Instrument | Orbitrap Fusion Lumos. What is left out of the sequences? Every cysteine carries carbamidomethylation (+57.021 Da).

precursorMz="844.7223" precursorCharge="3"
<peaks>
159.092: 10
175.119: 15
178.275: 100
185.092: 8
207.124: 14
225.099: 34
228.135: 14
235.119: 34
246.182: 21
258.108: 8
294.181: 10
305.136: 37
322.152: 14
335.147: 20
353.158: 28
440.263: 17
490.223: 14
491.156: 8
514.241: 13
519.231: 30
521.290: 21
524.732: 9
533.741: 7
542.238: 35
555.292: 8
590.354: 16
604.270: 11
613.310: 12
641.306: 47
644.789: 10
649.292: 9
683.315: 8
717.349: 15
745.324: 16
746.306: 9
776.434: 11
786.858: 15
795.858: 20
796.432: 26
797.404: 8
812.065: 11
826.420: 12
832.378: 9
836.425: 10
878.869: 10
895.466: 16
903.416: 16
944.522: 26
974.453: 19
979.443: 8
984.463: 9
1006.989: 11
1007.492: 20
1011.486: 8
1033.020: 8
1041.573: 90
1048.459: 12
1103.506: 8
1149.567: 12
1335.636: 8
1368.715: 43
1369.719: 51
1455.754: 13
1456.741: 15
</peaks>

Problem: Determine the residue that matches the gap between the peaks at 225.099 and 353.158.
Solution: The observed gap, 128.059, agrees with the residue mass of glutamine (Q), 128.059.

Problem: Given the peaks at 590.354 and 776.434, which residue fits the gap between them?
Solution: For a gap of 186.080, the match is tryptophan (W), with residue mass 186.079.

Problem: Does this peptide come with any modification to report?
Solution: Yes. Mods: phosphorylation on S5.

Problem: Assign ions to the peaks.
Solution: y2 +VK at 246.182, y6 at 590.354, y7 +W at 776.434, y9 +PA at 944.522, y10 +P at 1041.573, y10^2+ at 521.290, y13 +PTE at 1368.715, y14 +S at 1455.754, b2 +HS at 225.099, b3 +Q at 353.158, b13^2+ at 746.306, b16^2+ +PPA at 878.869, y16-18^2+ at 836.425, b3-18 at 335.147, b5-98 at 519.231, b7-98 at 745.324, b9-98 at 979.443, b9-98^2+ at 490.223, b10-98^2+ at 533.741, p-98^3+ at 812.065, int. PHS at 322.152, int. PS[+79.9663]PE at 491.156, int. PHSPTE at 649.292, imm(W) at 159.092, y13 13C at 1369.719, y14 13C at 1456.741

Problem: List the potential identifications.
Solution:
- HSQPS[+79.9663]PEPHSPTEPPAWGSSIVK (prob. 95%)

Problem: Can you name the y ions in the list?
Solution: y2, y6, y7, y9, y10, y13 and y14.

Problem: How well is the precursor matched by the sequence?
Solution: Error -1.2 ppm vs. calculated m/z 844.7233.